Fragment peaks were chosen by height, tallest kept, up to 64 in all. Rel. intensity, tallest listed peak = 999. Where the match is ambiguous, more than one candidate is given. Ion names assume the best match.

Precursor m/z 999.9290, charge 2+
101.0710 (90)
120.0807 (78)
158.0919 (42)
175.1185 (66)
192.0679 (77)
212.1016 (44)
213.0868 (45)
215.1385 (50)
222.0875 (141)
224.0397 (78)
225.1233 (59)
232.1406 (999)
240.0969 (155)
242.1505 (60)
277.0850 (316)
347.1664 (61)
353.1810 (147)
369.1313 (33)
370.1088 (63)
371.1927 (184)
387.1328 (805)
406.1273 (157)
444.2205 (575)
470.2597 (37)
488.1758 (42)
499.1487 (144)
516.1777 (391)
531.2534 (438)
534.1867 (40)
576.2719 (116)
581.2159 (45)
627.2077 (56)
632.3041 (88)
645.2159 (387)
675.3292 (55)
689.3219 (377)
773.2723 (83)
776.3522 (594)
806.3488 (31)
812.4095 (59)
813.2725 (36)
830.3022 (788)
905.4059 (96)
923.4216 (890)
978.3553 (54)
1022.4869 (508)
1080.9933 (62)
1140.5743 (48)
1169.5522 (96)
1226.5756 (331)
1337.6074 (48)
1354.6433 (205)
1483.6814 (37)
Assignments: y1 +R 175.1185 | y2 +G 232.1406 | y3 +D 347.1664 | y4 +P 444.2205 | y5 +S 531.2534 | y6 +T 632.3041 | y7 +G 689.3219 | y8 +S 776.3522 | y9 +F 923.4216 | y10 +V 1022.4869 | y11 +F 1169.5522 | y12 +G 1226.5756 | y13 +Q 1354.6433 | y14 +E 1483.6814 | b2 +[Gln->pyro-Glu]-QQ 240.0969 | b3 +M[Oxidation] 387.1328 | b4 +E 516.1777 | b5 +E 645.2159 | b6 +Q 773.2723 | b7 +G 830.3022 | y1-NH3 158.0919 | y9-H2O 905.4059 | y11-H2O++ 576.2719 | y13-NH3 1337.6074 | b2-H2O 222.0875 | b3-NH3 370.1088 | b4-NH3 499.1487 | b5-CH4SO 581.2159 | b5-H2O 627.2077 | b7-NH3 813.2725 | a2 212.1016 | internal-PD 213.0868 | internal-M[Oxidation]E 277.0850 | internal-M[Oxidation]EE 406.1273 | internal-QM[Oxidation]EE 534.1867 | immonium Q 101.0710 | immonium F 120.0807
Potential peptides:
- [Gln->pyro-Glu]-QQM[Oxidation]EEQGFVFSGTSPDGR: confident, 99%
PTMs: cyclisation to pyroglutamate on the N-terminus and oxidation on M3; Calculated monoisotopic mass: 1997.8425 Da; Explained intensity: 90%; Bond coverage: 16 of 17; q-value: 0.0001; Protein's organism: Bacillus subtilis; Stretches of unproven order: Q1-Q2

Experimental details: Sample source (organism): Bacillus subtilis subsp. subtilis str. 168. Recorded for this sample: strain: 168. The protease here was trypsin. Mass spectrometer used: Q Exactive.